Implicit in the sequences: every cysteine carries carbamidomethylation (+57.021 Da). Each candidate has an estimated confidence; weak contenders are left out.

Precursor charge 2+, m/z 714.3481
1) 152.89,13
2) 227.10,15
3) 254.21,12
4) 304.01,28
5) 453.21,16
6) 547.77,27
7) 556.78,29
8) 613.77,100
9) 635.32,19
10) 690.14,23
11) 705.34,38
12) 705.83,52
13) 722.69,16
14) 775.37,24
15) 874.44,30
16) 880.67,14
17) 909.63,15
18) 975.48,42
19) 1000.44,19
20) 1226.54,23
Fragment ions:
- 453.21: b4
- 547.77: y9-H2O 2+
- 556.78: y9 2+
- 635.32: b6-H2O
- 705.34: precursor-H2O 2+
- 705.83: precursor-NH3 2+
- 775.37: y6
- 874.44: y7
- 975.48: y8
Top candidate: DSLHTVQQETNR, 90%
Mods: none; Molecular formula: C57H94N20O23; Calculated mass: 1426.6801 Da; Matched intensity: 50%; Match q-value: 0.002; Species: Bos taurus

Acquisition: This one is from Bos taurus. Conditions of this sample: material: hypothalamic arcuate nucleus. The peptides come from proteins digested with trypsin. Instrument and fragmentation method: Q Exactive HF, HCD.